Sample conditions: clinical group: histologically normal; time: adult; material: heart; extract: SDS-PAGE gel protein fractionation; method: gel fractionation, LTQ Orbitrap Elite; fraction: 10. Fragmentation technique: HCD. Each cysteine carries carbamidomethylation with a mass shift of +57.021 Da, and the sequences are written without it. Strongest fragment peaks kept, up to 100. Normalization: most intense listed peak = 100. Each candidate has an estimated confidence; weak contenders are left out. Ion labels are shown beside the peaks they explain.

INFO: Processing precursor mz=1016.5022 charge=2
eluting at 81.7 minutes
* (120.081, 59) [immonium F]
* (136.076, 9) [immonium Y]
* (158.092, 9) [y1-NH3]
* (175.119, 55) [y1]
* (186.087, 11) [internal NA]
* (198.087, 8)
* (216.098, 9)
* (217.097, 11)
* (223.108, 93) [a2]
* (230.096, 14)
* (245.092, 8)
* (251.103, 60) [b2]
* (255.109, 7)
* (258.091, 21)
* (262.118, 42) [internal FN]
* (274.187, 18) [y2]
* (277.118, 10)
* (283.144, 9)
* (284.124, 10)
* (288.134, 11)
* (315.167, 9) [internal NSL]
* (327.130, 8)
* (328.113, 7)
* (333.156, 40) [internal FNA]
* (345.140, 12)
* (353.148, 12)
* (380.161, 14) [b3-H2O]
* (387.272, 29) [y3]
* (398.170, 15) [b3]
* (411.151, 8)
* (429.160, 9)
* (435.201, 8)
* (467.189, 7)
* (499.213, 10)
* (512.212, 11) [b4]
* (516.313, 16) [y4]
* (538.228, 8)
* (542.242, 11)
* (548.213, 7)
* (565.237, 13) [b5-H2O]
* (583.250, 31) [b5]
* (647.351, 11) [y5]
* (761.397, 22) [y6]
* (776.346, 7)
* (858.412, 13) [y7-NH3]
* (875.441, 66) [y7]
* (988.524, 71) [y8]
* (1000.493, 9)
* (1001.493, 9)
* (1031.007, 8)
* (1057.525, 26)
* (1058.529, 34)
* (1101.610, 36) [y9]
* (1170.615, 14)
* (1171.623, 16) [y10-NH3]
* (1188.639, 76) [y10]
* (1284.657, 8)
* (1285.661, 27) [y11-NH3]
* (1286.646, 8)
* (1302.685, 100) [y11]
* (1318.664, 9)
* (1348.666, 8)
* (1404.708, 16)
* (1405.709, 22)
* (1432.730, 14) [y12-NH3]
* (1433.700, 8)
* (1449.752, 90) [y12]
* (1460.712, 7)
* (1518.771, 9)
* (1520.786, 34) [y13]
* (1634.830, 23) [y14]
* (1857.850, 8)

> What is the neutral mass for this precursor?
The m/z less the proton mass (1.00728), all multiplied by 2, is 2030.990 Da.

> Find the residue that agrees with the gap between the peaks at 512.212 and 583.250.
The gap is 71.038, which matches alanine (A), residue mass 71.037.

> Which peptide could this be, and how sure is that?
SYFNAFNSLLNNMELVR
Probability: 0.99

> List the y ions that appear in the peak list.
y1, y2, y3, y4, y5, y6, y7, y8, y9, y10, y11, y12, y13 and y14.